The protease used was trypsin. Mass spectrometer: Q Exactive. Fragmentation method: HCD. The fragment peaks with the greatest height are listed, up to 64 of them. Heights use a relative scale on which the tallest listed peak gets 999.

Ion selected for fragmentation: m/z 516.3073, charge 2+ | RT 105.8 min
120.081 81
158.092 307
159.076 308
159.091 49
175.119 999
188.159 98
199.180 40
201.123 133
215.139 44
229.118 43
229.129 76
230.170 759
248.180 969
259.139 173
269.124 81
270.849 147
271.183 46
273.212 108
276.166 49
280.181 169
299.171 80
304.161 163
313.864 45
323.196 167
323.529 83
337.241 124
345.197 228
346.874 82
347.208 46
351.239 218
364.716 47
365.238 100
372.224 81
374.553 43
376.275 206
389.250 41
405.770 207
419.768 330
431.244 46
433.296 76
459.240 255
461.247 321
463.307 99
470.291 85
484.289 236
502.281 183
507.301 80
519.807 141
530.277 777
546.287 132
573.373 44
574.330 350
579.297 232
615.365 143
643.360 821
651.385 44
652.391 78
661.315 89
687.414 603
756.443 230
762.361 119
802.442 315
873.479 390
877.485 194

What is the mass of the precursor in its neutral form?
With 1.00728 as the proton mass, (m/z − 1.00728) × 2 = 1030.600 Da.

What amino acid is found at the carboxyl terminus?
R (arginine).

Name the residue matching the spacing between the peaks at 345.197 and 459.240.
For a gap of 114.043, the match is asparagine (N), with residue mass 114.043.

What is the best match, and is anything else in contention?
[TMT6plex]-DNALLTR (0.99)

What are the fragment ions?
175.119 (y1), 276.166 (y2), 389.250 (y3), 573.373 (y5), 687.414 (y6), 345.197 (b1), 459.240 (b2), 530.277 (b3), 643.360 (b4), 756.443 (b5), 158.092 (y1-NH3), 259.139 (y2-NH3), 372.224 (y3-NH3), 431.244 (a2), 502.281 (a3), 615.365 (a4), 507.301 (precursor-H2O++), 299.171 (int(NAL)), 230.170 (intact tag)

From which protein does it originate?
NGFI-A-binding protein 1 (NAB1, Q13506), residues 287 to 293.

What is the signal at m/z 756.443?
m/z 756.443 is b5: the first 5 residues (DNALL), charge 1+.

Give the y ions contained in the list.
y1, y2, y3, y5 and y6.